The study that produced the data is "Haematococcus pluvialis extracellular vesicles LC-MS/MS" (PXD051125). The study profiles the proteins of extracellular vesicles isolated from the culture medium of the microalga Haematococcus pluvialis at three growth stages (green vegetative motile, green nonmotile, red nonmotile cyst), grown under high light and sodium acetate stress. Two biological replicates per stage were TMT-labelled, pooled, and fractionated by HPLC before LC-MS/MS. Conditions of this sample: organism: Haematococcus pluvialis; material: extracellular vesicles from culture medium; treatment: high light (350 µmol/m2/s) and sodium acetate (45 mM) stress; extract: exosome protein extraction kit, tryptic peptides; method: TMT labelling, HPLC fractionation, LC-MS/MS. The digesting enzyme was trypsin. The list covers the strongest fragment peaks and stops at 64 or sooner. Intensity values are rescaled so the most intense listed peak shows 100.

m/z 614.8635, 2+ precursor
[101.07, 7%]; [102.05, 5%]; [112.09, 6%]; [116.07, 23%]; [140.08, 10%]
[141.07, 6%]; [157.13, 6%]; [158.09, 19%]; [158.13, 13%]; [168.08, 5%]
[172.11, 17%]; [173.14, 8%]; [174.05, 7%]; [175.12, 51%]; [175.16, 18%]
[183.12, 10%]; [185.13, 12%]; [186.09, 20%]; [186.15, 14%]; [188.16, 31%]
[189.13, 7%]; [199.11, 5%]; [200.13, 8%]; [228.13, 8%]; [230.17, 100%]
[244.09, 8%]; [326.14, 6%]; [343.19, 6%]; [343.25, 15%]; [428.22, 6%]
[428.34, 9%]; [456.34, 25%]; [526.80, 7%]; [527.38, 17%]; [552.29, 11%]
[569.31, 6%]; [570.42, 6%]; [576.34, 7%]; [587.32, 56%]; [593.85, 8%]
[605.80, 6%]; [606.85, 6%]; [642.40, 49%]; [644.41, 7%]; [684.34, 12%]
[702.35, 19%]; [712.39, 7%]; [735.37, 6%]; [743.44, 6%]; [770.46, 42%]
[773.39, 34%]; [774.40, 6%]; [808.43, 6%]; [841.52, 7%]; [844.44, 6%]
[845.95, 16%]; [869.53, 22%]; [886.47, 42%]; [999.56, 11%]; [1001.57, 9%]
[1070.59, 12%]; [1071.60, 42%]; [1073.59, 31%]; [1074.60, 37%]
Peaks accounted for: {"175.12": "y1 +R", "587.32": "y5", "702.35": "y6 +D", "773.39": "y7 +A", "886.47": "y8 +L", "343.25": "b1 +[+229.1629]-L", "456.34": "b2 +L", "527.38": "b3 +A", "642.40": "b4 +D", "770.46": "b5 +Q", "869.53": "b6 +V", "158.09": "y1-NH3", "684.34": "y6-H2O", "428.34": "a2", "101.07": "imm Q", "112.09": "imm R-NH3", "230.17": "cleaved tag"}
Best candidate: [+229.1629]-LLADQVQGR
Match confidence: confident, 99%
Lower-ranked matches: -
Calculated mass: 1227.7138 Da
Precursor mass error: -1.1 ppm
Observed mass: 1227.712 Da
Residues whose order the peaks leave open: Q7-G8